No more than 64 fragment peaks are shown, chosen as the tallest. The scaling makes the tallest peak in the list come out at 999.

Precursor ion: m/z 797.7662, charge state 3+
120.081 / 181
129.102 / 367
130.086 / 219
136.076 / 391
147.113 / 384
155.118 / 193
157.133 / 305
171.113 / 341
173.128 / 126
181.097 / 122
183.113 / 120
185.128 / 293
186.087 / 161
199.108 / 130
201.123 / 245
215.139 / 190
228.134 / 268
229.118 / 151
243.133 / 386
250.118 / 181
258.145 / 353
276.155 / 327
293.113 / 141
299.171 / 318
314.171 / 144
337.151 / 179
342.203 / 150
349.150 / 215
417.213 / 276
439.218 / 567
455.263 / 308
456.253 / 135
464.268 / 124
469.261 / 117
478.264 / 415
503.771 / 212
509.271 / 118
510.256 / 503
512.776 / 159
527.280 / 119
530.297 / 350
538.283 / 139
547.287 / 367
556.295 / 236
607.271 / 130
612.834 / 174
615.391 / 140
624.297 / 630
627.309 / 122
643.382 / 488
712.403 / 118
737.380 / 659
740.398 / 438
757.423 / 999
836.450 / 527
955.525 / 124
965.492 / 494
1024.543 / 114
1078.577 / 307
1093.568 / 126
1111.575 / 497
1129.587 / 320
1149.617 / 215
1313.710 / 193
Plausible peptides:
1. (+26)-KFDIINPTSSLALEVLNAYEK [90%]
Modifications: an acetaldehyde adduct on the N-terminus
Precursor error: +1.4 ppm
Bonds covered: 17 of 20
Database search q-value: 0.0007
Protein match: HEAT repeat domain-containing protein (TDE_2349, Q73K73)
Organism: Treponema denticola
Measured neutral mass: 2390.277 Da
Residues the ladder does not order: F2-D3, P7-T8
Interpreted peaks:
120.081,immonium F
129.102,y_1-H2O
130.086,y_1-NH3
136.076,immonium Y
147.113,y_1
155.118,b_1
157.133,internal LA-CO
171.113,internal PT-CO
173.128,internal SL-CO
181.097,internal PT-H2O
183.113,internal SL-H2O
185.128,internal LA
186.087,internal NA
199.108,internal PT
201.123,internal SL
215.139,internal LE-CO
228.134,internal IN
229.118,internal DI
243.133,internal LE
258.145,y_2-H2O
276.155,y_2
293.113,internal YE
299.171,internal LNA
314.171,internal ALE
342.203,internal DII
349.150,internal NAY
417.213,b_3
439.218,y_3
469.261,b_8-H2O++
478.264,b_8++
510.256,y_4
512.776,b_9-H2O++
530.297,b_4
556.295,b_10-H2O++
607.271,y_5-NH3
612.834,b_11-H2O++
624.297,y_5
643.382,b_5
737.380,y_6
740.398,b_6-NH3
757.423,b_6
836.450,y_7
955.525,b_8
965.492,y_8
1024.543,b_9-H2O
1078.577,y_9
1111.575,b_10-H2O
1129.587,b_10
1149.617,y_10
1313.710,b_12

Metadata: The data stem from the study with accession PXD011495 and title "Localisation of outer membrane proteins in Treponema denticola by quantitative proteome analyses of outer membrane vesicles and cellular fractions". Taxon: Treponema denticola ATCC 35405. Recorded for this sample: strain: ATCC 35405. Proteolysis: trypsin. The experiment used Q Exactive as its mass spectrometer.